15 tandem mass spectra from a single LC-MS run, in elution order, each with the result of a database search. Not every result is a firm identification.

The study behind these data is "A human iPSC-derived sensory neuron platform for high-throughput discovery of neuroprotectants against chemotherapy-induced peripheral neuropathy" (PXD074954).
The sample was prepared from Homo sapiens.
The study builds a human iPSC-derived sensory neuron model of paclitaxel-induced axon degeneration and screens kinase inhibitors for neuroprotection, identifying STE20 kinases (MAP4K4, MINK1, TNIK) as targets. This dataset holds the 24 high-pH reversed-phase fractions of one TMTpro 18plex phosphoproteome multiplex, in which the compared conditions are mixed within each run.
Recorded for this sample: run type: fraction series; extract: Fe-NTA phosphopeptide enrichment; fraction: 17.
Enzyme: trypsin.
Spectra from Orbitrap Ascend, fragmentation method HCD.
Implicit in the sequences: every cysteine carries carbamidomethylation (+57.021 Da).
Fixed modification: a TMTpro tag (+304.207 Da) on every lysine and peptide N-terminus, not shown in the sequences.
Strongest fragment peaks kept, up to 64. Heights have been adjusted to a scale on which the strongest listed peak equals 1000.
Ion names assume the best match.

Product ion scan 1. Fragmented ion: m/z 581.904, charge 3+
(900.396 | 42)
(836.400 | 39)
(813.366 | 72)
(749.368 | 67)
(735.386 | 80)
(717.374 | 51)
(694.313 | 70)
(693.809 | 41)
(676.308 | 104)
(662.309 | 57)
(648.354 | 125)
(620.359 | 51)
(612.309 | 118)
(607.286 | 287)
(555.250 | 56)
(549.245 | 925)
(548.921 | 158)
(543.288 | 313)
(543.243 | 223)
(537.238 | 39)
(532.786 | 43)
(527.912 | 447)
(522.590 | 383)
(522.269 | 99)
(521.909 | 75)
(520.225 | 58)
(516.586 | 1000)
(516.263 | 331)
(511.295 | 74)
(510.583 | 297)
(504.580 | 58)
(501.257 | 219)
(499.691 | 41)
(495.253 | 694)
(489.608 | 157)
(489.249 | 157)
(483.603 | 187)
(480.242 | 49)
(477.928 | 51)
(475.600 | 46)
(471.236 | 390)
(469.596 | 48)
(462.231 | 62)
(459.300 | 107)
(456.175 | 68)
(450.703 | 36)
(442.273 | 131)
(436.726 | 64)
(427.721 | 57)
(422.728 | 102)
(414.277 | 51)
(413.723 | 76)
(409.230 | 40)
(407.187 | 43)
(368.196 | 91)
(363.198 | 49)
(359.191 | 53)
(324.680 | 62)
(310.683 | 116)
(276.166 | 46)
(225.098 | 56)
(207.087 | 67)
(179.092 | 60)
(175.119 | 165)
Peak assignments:
mz,ion
175.119,y1 +R
276.166,y2 +T
363.198,y3 +S
607.286,y5 +PM[Oxidation]
456.175,y7++ +HS[Phospho]
499.691,y8++ +S
442.273,b1 +H
543.288,y5-CH4SO
676.308,y6-H3PO4
813.366,y7-H3PO4
407.187,y7-H3PO4++
900.396,y8-H3PO4
450.703,y8-H3PO4++
511.295,b2-H3PO4
648.354,b3-H3PO4
324.680,b3-H3PO4++
735.386,b4-H3PO4
368.196,b4-H3PO4++
436.726,b5-H3PO4++
520.225,b6-H3PO4++
414.277,a1
549.245,parent-H3PO4+++
Ranked matches:
#1 HS[Phospho]HSHS[Phospho]PM[Oxidation]STR (confidence 99%)
Order not fixed by the main ion series: S2-H3, H5-S6, P7-M8

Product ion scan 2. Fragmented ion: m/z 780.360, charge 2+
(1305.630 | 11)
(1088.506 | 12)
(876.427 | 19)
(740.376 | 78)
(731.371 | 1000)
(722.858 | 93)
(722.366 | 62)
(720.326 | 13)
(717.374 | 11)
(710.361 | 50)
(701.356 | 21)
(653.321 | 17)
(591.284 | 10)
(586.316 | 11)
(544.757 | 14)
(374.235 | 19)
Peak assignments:
mz,ion
591.284,y7
720.326,y8 +E
876.427,y9 +R
1088.506,y11 +PD
544.757,y11++
586.316,b3-H3PO4
731.371,parent-H3PO4++
Ranked matches:
#1 S[Phospho]PDREASGSGGR (confidence 90%)
Order not fixed by the main ion series: P2-D3, A6-R12

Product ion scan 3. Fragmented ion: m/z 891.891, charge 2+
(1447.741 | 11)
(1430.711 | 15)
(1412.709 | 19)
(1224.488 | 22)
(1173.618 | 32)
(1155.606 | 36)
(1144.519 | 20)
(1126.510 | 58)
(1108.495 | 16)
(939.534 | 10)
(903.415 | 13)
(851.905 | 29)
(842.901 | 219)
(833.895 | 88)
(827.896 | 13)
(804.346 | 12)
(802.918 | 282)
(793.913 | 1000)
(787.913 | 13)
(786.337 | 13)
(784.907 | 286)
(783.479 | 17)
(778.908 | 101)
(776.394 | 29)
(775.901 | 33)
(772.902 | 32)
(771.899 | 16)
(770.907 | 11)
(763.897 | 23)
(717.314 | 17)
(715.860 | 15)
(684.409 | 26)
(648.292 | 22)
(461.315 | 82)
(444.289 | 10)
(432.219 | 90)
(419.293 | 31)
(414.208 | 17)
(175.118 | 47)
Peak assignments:
mz,ion
175.118,y1 +R
432.219,y3 +QE
648.292,y5 +TD
461.315,b1 +R
414.208,y3-H2O
717.314,y6-H3PO4
804.346,y7-H3PO4
903.415,y8-H3PO4
1224.488,y11-H3PO4
684.409,b4-H3PO4
783.479,b5-H3PO4
842.901,parent-H3PO4++
Ranked matches:
#1 RPGS[Phospho]VSS[Phospho]TDQER (confidence 75%)
#2 RPGS[Phospho]VS[Phospho]STDQER (confidence 15%)
#3 RPGS[Phospho]VSST[Phospho]DQER (confidence 5%)
Localization is not certain.

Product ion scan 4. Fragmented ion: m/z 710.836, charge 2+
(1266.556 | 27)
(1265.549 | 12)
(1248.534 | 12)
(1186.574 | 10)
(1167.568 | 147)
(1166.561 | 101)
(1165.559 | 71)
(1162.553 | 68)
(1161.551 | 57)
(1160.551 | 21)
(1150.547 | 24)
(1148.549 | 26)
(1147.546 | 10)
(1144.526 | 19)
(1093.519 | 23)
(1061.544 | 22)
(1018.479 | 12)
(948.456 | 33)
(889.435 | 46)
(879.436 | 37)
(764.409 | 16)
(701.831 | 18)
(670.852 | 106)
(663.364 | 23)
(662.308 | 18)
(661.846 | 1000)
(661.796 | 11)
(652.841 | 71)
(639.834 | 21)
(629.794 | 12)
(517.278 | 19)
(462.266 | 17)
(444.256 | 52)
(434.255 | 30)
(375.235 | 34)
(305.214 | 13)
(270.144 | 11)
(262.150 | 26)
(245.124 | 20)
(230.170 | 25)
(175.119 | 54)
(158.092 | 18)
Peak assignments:
mz,ion
175.119,y1 +R
262.150,y2 +S
375.235,y3 +I
434.255,b1 +E
663.364,b3 +TQ
764.409,b4 +T
879.436,b5 +D
158.092,y1-NH3
245.124,y2-NH3
444.256,y4-H3PO4
889.435,y8-H3PO4
948.456,b6-H3PO4
1061.544,b7-H3PO4
661.846,parent-H3PO4++
701.831,parent-H2O++
305.214,whole tag
Ranked matches:
#1 ETQTDS[Phospho]ISR (confidence 99%)
Order not fixed by the main ion series: T2-Q3

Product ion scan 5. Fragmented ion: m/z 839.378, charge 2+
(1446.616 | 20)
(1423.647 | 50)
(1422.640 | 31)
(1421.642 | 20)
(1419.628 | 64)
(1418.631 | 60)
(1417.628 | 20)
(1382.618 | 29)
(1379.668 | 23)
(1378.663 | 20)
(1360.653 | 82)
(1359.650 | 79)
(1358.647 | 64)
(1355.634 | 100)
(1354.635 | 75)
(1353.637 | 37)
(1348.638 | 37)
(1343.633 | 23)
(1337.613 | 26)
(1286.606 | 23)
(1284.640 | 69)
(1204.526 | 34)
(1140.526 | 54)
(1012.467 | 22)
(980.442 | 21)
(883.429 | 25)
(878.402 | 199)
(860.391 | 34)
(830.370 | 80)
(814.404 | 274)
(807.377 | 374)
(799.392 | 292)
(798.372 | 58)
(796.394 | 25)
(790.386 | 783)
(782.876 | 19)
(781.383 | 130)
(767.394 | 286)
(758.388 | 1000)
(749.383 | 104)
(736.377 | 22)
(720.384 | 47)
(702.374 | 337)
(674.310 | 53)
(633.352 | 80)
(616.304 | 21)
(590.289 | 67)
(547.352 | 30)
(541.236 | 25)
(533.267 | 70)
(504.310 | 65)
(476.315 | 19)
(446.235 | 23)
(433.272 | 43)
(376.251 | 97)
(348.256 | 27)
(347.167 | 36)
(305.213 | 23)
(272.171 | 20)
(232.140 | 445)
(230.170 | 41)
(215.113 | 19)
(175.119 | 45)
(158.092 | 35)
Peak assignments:
mz,ion
175.119,y1 +R
232.140,y2 +G
347.167,y3 +D
446.235,y4 +V
533.267,y5 +S
878.402,y8 +PTM[Oxidation]
376.251,b1 +A
433.272,b2 +G
504.310,b3 +A
633.352,b4 +E
1446.616,b11
158.092,y1-NH3
215.113,y2-NH3
616.304,y6-CH4SO
814.404,y8-CH4SO
860.391,y8-H2O
1204.526,y12-H3PO4
702.374,b5-H3PO4
980.442,b7-H2O
1348.638,b11-H3PO4
1382.618,b11-CH4SO
348.256,a1
476.315,a3
790.386,parent-H3PO4++
807.377,parent-CH4SO++
830.370,parent-H2O++
305.213,whole tag
Ranked matches:
#1 AGAES[Phospho]PTM[Oxidation]SVDGR (confidence 99%)
Order not fixed by the main ion series: P6-M8

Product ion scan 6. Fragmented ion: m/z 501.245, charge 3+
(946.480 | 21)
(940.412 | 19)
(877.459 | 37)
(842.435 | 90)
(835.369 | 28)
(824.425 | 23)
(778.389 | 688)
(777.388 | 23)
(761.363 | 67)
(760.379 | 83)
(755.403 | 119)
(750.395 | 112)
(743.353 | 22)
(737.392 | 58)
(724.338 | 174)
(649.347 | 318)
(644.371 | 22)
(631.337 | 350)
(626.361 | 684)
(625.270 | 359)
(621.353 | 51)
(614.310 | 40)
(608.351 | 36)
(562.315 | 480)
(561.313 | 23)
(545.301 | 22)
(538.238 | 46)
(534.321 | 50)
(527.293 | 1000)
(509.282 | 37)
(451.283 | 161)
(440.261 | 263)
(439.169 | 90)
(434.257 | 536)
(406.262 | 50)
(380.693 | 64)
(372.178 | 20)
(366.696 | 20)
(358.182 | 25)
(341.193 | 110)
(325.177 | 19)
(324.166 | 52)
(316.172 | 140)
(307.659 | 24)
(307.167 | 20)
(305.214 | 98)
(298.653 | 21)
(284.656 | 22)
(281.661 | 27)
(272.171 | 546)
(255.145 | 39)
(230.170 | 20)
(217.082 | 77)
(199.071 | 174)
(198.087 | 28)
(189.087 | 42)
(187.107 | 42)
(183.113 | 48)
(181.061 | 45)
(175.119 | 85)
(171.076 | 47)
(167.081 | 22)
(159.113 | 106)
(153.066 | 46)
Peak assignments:
mz,ion
175.119,y1 +R
272.171,y2 +P
439.169,y3 +S[Phospho]
538.238,y4 +V
625.270,y5 +S
724.338,y6 +V
940.412,y8 +SE
434.257,b1 +E
562.315,b2 +Q
649.347,b3 +S
778.389,b4 +E
877.459,b5 +V
255.145,y2-NH3
341.193,y3-H3PO4
440.261,y4-H3PO4
527.293,y5-H3PO4
626.361,y6-H3PO4
755.403,y7-H3PO4
835.369,y7-H2O
842.435,y8-H3PO4
631.337,b3-H2O
760.379,b4-H2O
761.363,b4-NH3
946.480,b6-H2O
406.262,a1
534.321,a2
621.353,a3
750.395,a4
159.113,int(VS-CO)
187.107,int(VS)
189.087,int(SE-CO)
199.071,int(SE-H2O)
217.082,int(SE)
305.214,whole tag
Ranked matches:
#1 EQSEVSVS[Phospho]PR (confidence 99%)
Order not fixed by the main ion series: none

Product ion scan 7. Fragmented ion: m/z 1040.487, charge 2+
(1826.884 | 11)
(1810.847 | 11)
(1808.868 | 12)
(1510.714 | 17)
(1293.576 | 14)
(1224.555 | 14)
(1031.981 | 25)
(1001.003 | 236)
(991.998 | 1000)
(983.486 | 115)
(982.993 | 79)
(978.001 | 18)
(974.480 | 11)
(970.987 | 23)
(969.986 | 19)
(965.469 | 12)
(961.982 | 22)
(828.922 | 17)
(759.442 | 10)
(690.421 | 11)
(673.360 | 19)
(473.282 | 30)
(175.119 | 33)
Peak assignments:
mz,ion
175.119,y1 +R
473.282,y4 +GQL
673.360,y6 +AE
965.469,y8 +YE
690.421,b3 +TQR
759.442,b4-H3PO4
1031.981,parent-NH3++
Ranked matches:
#1 TQRS[Phospho]EEYEAEGQLR (confidence 85%)
Order not fixed by the main ion series: T1-R3, S4-E6, Y7-E8, A9-E10, G11-L13

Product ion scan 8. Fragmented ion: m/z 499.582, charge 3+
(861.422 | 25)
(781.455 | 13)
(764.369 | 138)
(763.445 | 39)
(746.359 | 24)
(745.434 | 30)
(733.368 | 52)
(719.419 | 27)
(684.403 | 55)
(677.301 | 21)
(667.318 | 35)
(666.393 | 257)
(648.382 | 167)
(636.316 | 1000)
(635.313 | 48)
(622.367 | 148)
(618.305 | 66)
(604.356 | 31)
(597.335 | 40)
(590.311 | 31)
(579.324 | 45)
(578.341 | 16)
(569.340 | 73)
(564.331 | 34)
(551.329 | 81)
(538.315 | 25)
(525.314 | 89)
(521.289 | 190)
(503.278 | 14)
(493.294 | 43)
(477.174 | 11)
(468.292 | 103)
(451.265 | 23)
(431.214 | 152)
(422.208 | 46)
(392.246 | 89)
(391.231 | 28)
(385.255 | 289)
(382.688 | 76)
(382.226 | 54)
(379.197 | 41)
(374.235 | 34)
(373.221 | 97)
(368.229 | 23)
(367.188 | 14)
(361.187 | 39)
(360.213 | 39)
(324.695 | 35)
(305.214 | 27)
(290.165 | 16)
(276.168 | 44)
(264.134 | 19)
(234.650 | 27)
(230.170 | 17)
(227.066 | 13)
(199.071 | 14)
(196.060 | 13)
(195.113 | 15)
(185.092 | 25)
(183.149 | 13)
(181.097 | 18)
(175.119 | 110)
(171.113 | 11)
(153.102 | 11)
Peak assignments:
mz,ion
175.119,y1 +R
385.255,y3 +PI
667.318,y5 +TT[Phospho]
764.369,y6 +P
382.688,y6++
861.422,y7 +P
431.214,y7++
392.246,b1 +S
521.289,b2 +E
636.316,b3 +D
733.368,b4 +P
368.229,y3-NH3
468.292,y4-H3PO4
234.650,y4-H3PO4++
569.340,y5-H3PO4
666.393,y6-H3PO4
746.359,y6-H2O
763.445,y7-H3PO4
382.226,y7-H3PO4++
422.208,y7-H2O++
503.278,b2-H2O
618.305,b3-H2O
493.294,a2
195.113,int(PP)
477.174,int(PPTT[Phospho])
305.214,whole tag
Ranked matches:
#1 SEDPPTT[Phospho]PIR (confidence 98%)
Order not fixed by the main ion series: T6-T7, P8-I9

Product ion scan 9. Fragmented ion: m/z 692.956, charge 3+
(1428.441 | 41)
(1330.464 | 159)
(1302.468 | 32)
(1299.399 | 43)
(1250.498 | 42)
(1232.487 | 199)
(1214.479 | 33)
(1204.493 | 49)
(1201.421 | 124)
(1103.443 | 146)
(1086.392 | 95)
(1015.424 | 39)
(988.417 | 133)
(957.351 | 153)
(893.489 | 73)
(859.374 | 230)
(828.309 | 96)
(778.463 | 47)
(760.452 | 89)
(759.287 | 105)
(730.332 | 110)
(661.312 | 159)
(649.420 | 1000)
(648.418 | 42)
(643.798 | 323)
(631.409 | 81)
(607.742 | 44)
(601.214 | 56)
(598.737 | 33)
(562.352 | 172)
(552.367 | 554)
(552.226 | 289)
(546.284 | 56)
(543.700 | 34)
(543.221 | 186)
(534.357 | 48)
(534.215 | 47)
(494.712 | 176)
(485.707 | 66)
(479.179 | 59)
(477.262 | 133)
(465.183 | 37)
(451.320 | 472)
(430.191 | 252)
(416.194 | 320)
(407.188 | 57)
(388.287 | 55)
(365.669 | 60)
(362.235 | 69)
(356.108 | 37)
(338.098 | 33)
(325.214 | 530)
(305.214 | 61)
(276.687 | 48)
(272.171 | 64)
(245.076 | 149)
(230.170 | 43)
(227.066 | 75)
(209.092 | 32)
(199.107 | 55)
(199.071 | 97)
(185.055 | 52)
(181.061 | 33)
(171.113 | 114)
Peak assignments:
mz,ion
451.320,y1 +K
552.367,y2 +T
276.687,y2++
649.420,y3 +P
325.214,y3++
778.463,y4 +E
893.489,y5 +D
362.235,b1 +G
477.262,b2 +D
759.287,b4 +S[Phospho]D
1299.399,b8
1428.441,b9 +E
534.357,y2-H2O
631.409,y3-H2O
760.452,y4-H2O
546.284,b3-H3PO4
661.312,b4-H3PO4
828.309,b5-H3PO4
957.351,b6-H3PO4
1086.392,b7-H3PO4
1201.421,b8-H3PO4
1330.464,b9-H3PO4
171.113,int(PT-CO)
199.107,int(PT)
227.066,int(ED-H2O)
245.076,int(ED)
305.214,whole tag
Ranked matches:
#1 GDS[Phospho]DS[Phospho]EEDEPTK (confidence 99%)
Order not fixed by the main ion series: S3-D4, S5-E7

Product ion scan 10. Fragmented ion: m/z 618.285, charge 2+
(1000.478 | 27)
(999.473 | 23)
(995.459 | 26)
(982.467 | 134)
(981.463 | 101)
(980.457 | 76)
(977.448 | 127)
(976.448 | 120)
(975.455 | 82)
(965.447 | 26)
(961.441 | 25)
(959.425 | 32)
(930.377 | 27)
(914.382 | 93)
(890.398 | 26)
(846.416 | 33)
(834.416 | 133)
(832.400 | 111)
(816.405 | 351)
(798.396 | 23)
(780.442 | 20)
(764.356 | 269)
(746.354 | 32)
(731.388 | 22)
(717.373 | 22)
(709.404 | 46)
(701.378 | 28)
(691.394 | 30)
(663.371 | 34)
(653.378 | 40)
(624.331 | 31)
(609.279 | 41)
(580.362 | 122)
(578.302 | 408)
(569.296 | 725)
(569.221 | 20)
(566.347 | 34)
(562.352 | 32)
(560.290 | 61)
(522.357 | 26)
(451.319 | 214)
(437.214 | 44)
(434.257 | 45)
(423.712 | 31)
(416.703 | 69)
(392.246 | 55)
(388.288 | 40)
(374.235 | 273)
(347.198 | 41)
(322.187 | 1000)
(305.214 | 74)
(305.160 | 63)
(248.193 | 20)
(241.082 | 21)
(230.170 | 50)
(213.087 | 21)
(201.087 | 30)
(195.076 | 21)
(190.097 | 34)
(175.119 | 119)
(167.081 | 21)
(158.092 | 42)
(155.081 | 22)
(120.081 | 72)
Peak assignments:
mz,ion
175.119,y1 +R
322.187,y2 +F
437.214,y3 +D
764.356,y6 +PTE
914.382,b5
158.092,y1-NH3
305.160,y2-NH3
701.378,b4-H3PO4
816.405,b5-H3PO4
569.296,parent-H3PO4++
609.279,parent-H2O++
120.081,imm F
305.214,whole tag
Ranked matches:
#1 S[Phospho]PTEDFR (confidence 98%)
Order not fixed by the main ion series: P2-E4

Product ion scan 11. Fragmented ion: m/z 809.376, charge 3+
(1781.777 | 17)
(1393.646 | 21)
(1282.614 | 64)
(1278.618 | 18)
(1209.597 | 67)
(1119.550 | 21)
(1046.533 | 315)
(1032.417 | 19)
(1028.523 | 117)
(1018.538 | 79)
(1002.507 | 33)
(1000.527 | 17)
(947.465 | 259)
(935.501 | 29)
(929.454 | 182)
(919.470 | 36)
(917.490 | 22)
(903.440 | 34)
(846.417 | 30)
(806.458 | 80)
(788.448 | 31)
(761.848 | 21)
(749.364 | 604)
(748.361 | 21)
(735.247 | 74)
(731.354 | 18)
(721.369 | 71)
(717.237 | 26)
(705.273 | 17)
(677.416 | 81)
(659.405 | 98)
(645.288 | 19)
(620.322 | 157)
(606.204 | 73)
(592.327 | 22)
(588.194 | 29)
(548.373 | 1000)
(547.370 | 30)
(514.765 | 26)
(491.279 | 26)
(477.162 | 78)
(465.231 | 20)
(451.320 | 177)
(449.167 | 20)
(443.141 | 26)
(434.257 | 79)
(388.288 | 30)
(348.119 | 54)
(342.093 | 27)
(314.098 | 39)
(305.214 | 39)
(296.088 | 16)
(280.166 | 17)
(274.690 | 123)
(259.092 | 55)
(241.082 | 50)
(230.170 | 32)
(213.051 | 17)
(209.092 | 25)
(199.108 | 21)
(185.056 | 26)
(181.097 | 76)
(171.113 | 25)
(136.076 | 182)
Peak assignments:
mz,ion
451.320,y1 +K
548.373,y2 +P
274.690,y2++
677.416,y3 +E
806.458,y4 +E
935.501,y5 +E
434.257,b1 +E
491.279,b2 +G
620.322,b3 +E
749.364,b4 +E
846.417,b5 +P
947.465,b6 +T
1046.533,b7 +V
1209.597,b8 +Y
659.405,y3-H2O
788.448,y4-H2O
917.490,y5-H2O
1119.550,y7-H3PO4
1282.614,y8-H3PO4
731.354,b4-H2O
929.454,b6-H2O
1028.523,b7-H2O
1278.618,b9-H3PO4
1393.646,b10-H3PO4
592.327,a3
721.369,a4
919.470,a6
1018.538,a7
171.113,int(PT-CO)
181.097,int(PT-H2O)
199.108,int(PT)
241.082,int(EE-H2O)
259.092,int(EE)
136.076,imm Y
305.214,whole tag
Ranked matches:
#1 EGEEPTVYS[Phospho]DEEEPK (confidence 99%)
Order not fixed by the main ion series: S9-D10

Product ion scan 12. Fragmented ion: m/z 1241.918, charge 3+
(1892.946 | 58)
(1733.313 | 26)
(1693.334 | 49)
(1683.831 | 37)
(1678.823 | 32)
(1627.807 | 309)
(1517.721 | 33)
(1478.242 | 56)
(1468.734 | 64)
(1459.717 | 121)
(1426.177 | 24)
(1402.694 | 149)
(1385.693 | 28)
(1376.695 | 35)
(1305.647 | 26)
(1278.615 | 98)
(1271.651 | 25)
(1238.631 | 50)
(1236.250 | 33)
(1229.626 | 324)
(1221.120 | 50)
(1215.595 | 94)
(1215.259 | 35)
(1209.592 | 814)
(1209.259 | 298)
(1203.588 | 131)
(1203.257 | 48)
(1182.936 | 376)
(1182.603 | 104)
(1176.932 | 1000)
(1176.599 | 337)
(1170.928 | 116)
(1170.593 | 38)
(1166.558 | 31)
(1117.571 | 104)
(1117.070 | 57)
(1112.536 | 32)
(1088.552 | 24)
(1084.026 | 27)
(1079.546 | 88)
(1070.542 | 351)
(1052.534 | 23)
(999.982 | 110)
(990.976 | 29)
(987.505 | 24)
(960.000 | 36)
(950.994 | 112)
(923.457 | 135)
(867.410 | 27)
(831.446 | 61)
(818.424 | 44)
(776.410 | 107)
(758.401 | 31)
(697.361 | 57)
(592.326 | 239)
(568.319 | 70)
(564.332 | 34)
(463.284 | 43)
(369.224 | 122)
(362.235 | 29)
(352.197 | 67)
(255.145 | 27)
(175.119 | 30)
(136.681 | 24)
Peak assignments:
mz,ion
175.119,y1 +R
369.224,y3 +PP
568.319,y5 +AQ
697.361,y6 +E
923.457,y8 +PE
1079.546,y10 +GV
1305.647,y12 +PE
1402.694,y13 +P
1459.717,y14 +G
1627.807,y16 +PA
1278.615,y24++
362.235,b1 +G
463.284,b2 +T
592.326,b3 +E
776.410,b5 +PS
987.505,b8 +PGG
867.410,b14++
255.145,y2-NH3
352.197,y3-NH3
1892.946,y19-H3PO4
1117.070,y22-H3PO4++
1229.626,y24-H3PO4++
1517.721,y30-H3PO4++
758.401,b5-H2O
1070.542,b9-H3PO4
818.424,b14-H3PO4++
999.982,b17-H3PO4++
1084.026,b19-H3PO4++
1112.536,b20-H3PO4++
1209.592,b22-H3PO4++
564.332,a3
1209.259,parent-H3PO4+++
1236.250,parent-NH3+++
1117.571,y22-H3PO4++ iso1
Ranked matches:
#1 GTEPSPGGT[Phospho]PQPSRPVS[Phospho]PAGPPEGVPEEAQPPR (confidence 98%)
Order not fixed by the main ion series: P4-S5, P6-G8, P10-R14, P15-S17, P18-A19, P22-E23, G24-V25, P26-E27, A29-Q30

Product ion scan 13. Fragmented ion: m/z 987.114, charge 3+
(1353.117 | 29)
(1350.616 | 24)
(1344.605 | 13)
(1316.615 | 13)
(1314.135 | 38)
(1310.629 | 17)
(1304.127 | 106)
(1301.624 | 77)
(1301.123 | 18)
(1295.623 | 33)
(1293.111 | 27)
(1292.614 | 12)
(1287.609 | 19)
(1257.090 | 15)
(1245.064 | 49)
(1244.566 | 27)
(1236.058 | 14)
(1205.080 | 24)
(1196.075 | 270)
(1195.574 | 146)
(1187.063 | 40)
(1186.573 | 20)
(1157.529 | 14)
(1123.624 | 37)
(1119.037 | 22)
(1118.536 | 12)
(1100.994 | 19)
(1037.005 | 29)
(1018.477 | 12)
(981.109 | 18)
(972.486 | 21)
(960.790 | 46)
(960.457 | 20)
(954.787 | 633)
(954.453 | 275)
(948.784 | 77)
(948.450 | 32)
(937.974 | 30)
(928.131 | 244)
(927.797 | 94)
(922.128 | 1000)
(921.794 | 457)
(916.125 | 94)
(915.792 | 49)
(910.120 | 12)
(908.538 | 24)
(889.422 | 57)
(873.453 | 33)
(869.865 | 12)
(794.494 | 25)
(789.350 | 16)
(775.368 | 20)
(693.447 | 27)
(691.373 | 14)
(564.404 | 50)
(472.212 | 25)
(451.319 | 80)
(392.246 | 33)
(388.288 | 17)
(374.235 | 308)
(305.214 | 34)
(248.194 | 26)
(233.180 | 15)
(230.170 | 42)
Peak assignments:
mz,ion
451.319,y1 +K
564.404,y2 +L
693.447,y3 +E
794.494,y4 +T
908.538,y5 +N
1123.624,y7 +SQ
873.453,y12++
937.974,y13++ +E
1244.566,y18++
472.212,b1 +S[Phospho]
789.350,b4 +PGY
972.486,y14-H3PO4++
1037.005,y15-H3PO4++
1118.536,y16-H3PO4++
1195.574,y18-H3PO4++
1236.058,y18-NH3++
691.373,b4-H3PO4
869.865,b12-H3PO4++
954.453,parent-H3PO4+++
981.109,parent-H2O+++
305.214,whole tag
954.787,parent-H3PO4+++ iso1
1119.037,y16-H3PO4++ iso1
1196.075,y18-H3PO4++ iso1
1245.064,y18++ iso1
Ranked matches:
#1 S[Phospho]PGYES[Phospho]ESSRYESQNTELK (confidence 95%)
Order not fixed by the main ion series: P2-Y4, E5-S6, S8-E12, S13-Q14

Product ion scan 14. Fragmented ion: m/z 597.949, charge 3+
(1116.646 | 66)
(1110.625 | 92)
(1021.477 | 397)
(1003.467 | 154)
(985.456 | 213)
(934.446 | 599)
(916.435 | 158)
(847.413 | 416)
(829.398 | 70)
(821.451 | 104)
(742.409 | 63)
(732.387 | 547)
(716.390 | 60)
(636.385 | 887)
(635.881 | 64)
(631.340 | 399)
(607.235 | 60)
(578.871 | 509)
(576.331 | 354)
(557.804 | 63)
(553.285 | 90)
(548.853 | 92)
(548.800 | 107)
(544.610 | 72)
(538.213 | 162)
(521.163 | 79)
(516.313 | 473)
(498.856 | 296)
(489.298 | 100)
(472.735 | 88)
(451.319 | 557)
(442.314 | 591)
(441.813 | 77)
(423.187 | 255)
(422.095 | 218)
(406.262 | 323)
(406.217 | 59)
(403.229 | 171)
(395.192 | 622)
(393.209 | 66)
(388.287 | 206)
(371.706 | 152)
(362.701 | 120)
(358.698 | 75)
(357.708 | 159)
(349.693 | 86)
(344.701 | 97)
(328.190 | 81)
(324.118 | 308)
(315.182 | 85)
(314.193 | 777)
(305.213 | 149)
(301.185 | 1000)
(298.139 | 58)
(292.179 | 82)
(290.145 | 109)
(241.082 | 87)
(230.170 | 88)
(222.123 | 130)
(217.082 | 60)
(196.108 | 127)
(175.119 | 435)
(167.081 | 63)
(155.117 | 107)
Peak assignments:
mz,ion
175.119,y1 +R
290.145,y2 +D
403.229,y3 +L
516.313,y4 +L
631.340,y5 +D
732.387,y6 +T
847.413,y7 +D
934.446,y8 +S
1021.477,y9 +S
406.262,b1 +T
829.398,y7-H2O
916.435,y8-H2O
1003.467,y9-H2O
489.298,b2-H2O
576.331,b3-H3PO4
305.213,whole tag
Ranked matches:
#1 TTS[Phospho]PSSDTDLLDR (confidence 60%)
#2 TT[Phospho]SPSSDTDLLDR (confidence 35%)
Localization is not certain.

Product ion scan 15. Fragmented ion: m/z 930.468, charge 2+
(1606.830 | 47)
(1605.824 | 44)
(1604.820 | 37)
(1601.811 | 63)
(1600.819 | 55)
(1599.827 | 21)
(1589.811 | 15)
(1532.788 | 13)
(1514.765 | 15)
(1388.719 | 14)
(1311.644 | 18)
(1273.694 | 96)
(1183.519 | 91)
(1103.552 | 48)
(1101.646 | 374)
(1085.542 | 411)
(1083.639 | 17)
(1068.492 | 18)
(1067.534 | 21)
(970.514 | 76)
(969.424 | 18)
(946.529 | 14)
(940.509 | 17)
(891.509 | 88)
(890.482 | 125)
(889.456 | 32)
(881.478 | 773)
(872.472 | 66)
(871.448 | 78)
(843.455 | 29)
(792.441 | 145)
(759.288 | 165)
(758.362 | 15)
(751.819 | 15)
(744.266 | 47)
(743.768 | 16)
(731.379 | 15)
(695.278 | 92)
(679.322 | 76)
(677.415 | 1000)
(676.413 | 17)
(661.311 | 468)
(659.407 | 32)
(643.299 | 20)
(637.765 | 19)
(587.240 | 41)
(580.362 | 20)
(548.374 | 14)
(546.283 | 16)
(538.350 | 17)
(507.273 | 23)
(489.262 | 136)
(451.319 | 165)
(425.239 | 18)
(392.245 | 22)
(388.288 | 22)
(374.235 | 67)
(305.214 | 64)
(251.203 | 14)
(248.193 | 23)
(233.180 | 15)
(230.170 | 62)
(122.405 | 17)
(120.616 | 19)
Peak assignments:
mz,ion
451.319,y1 +K
580.362,y2 +E
677.415,y3 +P
792.441,y4 +D
891.509,y5 +V
1101.646,y7 +PI
1273.694,y9 +GD
1388.719,y10 +D
587.240,b2 +S[Phospho]D
759.288,b4 +GD
969.424,b6 +PI
1068.492,b7 +V
1183.519,b8 +D
659.407,y3-H2O
1083.639,y7-H2O
489.262,b2-H3PO4
546.283,b3-H3PO4
661.311,b4-H3PO4
758.362,b5-H3PO4
871.448,b6-H3PO4
970.514,b7-H3PO4
1085.542,b8-H3PO4
1311.644,b10-H3PO4
881.478,parent-H3PO4++
425.239,int(DPIV)
305.214,whole tag
Ranked matches:
#1 S[Phospho]DGDPIVDPEK (confidence 99%)
Order not fixed by the main ion series: G3-D4, P5-I6